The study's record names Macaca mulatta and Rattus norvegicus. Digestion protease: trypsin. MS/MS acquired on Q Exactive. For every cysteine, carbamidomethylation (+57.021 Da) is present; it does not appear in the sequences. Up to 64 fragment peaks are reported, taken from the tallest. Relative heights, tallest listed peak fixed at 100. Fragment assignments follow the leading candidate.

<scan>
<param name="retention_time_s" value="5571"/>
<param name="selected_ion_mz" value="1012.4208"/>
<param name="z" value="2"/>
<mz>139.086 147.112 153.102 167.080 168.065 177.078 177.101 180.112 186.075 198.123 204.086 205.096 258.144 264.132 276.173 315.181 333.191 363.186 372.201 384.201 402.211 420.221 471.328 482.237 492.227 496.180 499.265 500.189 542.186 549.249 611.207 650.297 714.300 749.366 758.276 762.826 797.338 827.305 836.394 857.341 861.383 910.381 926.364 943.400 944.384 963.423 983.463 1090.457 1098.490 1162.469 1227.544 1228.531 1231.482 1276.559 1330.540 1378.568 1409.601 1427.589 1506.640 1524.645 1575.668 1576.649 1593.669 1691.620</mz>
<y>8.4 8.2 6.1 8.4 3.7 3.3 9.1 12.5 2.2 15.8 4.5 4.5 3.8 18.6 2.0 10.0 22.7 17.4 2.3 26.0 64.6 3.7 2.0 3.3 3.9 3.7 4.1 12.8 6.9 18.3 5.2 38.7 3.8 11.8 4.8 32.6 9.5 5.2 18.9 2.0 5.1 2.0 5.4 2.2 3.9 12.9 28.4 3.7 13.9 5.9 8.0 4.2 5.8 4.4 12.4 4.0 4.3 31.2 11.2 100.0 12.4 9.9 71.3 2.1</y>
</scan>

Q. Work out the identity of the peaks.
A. y1 (147.112); y3 (363.186); y4 (492.227); y5 (549.249); y6 (650.297); y7 (749.366); y8 (836.394); y9 (983.463); y10 (1098.490); y11 (1227.544); b2 (276.173); y2-H2O (258.144); b8-H3PO4 (943.400); b9-H3PO4 (1090.457); b11-H3PO4 (1276.559); precursor-H3PO4 2+ (963.423)

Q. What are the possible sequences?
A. FKS(ph)PPCEDFSVTGESEK, 0.99

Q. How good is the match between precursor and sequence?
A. The expected m/z is 1012.4214, making the error -0.6 ppm.